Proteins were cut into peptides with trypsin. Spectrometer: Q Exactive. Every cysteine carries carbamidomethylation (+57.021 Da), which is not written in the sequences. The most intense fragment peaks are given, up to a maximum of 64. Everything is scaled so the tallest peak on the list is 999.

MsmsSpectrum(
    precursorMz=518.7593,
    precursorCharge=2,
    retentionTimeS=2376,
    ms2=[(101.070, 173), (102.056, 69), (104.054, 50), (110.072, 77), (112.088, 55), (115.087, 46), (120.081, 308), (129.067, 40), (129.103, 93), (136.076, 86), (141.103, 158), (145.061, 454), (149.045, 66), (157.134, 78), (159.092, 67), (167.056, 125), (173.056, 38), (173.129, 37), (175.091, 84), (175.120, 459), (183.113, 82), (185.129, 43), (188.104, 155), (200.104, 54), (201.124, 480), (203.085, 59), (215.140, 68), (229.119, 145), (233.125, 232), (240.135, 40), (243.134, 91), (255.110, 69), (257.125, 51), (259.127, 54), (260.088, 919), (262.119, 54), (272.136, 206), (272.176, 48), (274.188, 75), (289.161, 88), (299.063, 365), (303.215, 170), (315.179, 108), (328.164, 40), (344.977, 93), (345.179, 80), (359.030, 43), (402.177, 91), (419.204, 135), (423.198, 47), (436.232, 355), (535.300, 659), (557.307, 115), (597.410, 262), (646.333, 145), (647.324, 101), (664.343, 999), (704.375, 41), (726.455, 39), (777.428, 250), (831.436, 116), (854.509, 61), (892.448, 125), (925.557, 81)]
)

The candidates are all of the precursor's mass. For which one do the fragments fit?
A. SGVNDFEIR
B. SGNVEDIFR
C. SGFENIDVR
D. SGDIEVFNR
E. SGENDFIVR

D, which is SGDIEVFNR. b and y ions matched in the spectrum: 3 for A, 3 for B, 4 for C, 9 for D and 4 for E.

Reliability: confident
Labelled peaks: 664.34 y5 | 260.09 b3 | 535.30 y4 | 201.12 int. DI-CO | 175.12 y1 | 145.06 b2 | 436.23 y3 | 120.08 imm. F | 777.43 y6 | 272.14 y2-NH3 | 229.12 int. DI | 646.33 y5-H2O | 419.20 y3-NH3 | 892.45 y7 | 243.13 int. IE | 289.16 y2 | 102.06 imm. E | 215.14 int. IE-CO | 112.09 imm. R-NH3 | 262.12 int. FN | 173.06 int. GD